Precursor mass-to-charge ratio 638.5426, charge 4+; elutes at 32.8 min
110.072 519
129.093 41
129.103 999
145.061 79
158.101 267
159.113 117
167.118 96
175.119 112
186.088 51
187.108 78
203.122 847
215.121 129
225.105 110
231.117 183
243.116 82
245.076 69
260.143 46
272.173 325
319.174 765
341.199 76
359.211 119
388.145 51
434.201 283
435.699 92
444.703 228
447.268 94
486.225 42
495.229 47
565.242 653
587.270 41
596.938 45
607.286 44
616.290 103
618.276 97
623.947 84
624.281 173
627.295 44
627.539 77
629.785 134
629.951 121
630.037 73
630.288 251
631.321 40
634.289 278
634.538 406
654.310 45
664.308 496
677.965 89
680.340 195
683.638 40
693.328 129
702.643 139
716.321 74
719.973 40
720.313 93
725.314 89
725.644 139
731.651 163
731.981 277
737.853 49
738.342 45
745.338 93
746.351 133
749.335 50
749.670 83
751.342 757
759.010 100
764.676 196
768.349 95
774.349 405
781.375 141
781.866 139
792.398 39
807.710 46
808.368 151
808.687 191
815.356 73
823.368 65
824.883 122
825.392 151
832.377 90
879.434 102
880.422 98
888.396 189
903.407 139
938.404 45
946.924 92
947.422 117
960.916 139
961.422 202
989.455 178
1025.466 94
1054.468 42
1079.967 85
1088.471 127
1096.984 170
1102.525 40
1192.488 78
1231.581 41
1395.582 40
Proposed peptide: RMVSGQDESSDKEITHSVMDSGR (confident)
PTMs: none
Monoisotopic mass: 2550.1439 Da
Precursor mass error: -1.0 ppm
Matched intensity: 57%
Bonds covered: 16 of 22
Taxon: Homo sapiens
Fragment assignments: 175.12 [y(1)], 319.17 [y(3)], 434.20 [y(4)], 565.24 [y(5)], 664.31 [y(6)], 751.34 [y(7)], 888.40 [y(8)], 444.70 [y(8)^2+], 989.46 [y(9)], 495.23 [y(9)^2+], 1102.53 [y(10)], 1231.58 [y(11)], 616.29 [y(11)^2+], 680.34 [y(12)^2+], 737.85 [y(13)^2+], 781.38 [y(14)^2+], 824.88 [y(15)^2+], 946.92 [y(17)^2+], 774.35 [b(7)], 903.41 [b(8)], 1192.49 [b(11)], 725.31 [b(13)^2+], 781.87 [b(14)^2+], 832.38 [b(15)^2+], 629.95 [b(17)^3+], 435.70 [y(8)-H2O^2+], 486.23 [y(9)-H2O^2+], 607.29 [y(11)-H2O^2+], 938.40 [y(17)-NH3^2+], 716.32 [b(13)-H2O^2+], 823.37 [b(15)-H2O^2+], 634.29 [precursor-NH3^4+], 145.06 [int(SG)], 159.11 [int(VS-CO)], 186.09 [int(GQ)], 187.11 [int(VS)], 203.12 [int(MV-CO)], 231.12 [int(MV)], 245.08 [int(DE)], 388.15 [int(SGQD)], 110.07 [imm H], 630.29 [b(17)^3+ isotope], 634.54 [precursor-NH3^4+ isotope], 825.39 [y(15)^2+ isotope], 947.42 [y(17)^2+ isotope]

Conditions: Sample species: Homo sapiens. Fragmentation was carried out by HCD.